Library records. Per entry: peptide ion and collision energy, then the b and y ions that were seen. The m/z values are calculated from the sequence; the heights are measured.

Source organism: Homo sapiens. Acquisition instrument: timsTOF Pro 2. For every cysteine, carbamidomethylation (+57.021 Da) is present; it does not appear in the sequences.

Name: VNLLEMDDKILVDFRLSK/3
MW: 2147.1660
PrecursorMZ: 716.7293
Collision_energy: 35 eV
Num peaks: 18
214.119 80 b2
327.203 87 b3
489.293 48 y8++
609.882 42 y10++
650.398 51 y5
724.909 67 y12++
765.425 30 y6
790.429 82 y13++
854.951 100 y14++
864.494 25 y7
911.493 81 y15++
968.035 92 y16++
977.578 38 y8
1025.056 51 y17++
1058.519 28 b9
1090.662 37 y9
1284.687 49 b11
1448.811 40 y12

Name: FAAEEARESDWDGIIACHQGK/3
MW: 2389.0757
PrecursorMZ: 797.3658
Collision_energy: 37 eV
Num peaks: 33
219.113 23 b2
332.193 43 y3
350.663 66 y6++
407.205 51 y7++
419.193 23 b4
469.252 33 y4
492.258 100 y9++
548.235 32 b5
629.282 49 y5
642.811 51 y11++
700.320 47 y6
700.325 74 y12++
732.805 96 b13++
775.373 24 b7
789.347 22 b14++
813.404 38 y7
904.416 40 b8
926.488 32 y8
961.423 27 b17++
983.509 27 y9
991.448 23 b9
1029.952 42 b18++
1050.974 32 y18++
1086.492 35 y19++
1093.982 45 b19++
1098.536 9 y10
1106.475 27 b10
1122.011 30 y20++
1122.492 57 b20++
1284.615 33 y11
1292.554 11 b11
1464.603 21 b13
1577.687 13 b14

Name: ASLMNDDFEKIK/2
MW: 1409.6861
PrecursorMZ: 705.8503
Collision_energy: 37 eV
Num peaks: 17
272.160 48 b3
388.292 12 y3
403.201 69 b4
517.244 55 b5
517.334 100 y4
632.271 65 b6
664.403 36 y5
779.430 53 y6
894.366 37 b8
894.457 47 y7
1008.500 38 y8
1023.409 34 b9
1139.540 61 y9
1151.504 31 b10
1252.624 17 y10
1264.588 59 b11
1339.656 35 y11

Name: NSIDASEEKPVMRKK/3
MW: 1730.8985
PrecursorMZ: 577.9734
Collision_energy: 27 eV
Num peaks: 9
430.193 60 b4
501.230 50 b5
588.262 100 b6
616.345 78 y10++
651.864 72 y11++
709.377 30 y12++
758.471 37 y6
765.919 6 y13++
809.435 68 y14++

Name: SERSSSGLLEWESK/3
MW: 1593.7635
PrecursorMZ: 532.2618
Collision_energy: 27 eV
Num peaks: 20
234.145 28 y2
346.154 24 b7++
363.187 72 y3
396.200 44 y6++
460.215 25 b4
524.769 46 y9++
547.247 28 b5
549.267 94 y4
634.279 43 b6
678.309 49 y5
689.852 38 y12++
691.301 100 b7
724.836 29 b13++
791.393 82 y6
804.385 87 b8
904.477 26 y7
917.469 40 b9
961.499 12 y8
1046.511 18 b10
1048.531 11 y9

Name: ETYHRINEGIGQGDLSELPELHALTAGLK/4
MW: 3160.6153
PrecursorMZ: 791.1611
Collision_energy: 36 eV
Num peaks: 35
388.255 28 y4
457.728 33 b7++
522.249 100 b8++
531.220 39 b4
550.760 28 b9++
575.335 32 y11++
607.302 66 b10++
631.877 28 y12++
635.812 52 b11++
673.424 30 y7
696.398 10 y13++
728.352 45 b13++
739.914 41 y14++
785.866 24 b14++
796.456 25 y15++
800.405 23 b6
810.483 53 y8
842.408 44 b15++
853.970 36 y16++
882.481 51 y17++
885.924 16 b16++
923.567 12 y9
946.510 21 y18++
950.445 42 b17++
975.021 19 y19++
1006.987 28 b18++
1052.610 30 y10
1060.073 58 y21++
1100.512 24 b9
1120.035 26 b20++
1124.595 4 y22++
1149.663 27 y11
1213.596 12 b10
1270.617 22 b11
1280.625 19 b23++

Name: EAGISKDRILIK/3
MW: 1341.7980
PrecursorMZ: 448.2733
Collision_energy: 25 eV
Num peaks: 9
260.197 36 y2
379.250 100 y6++
486.814 99 y8++
543.356 79 y9++
571.866 23 y10++
598.854 69 b11++
607.385 29 y11++
642.466 52 y5
757.493 49 y6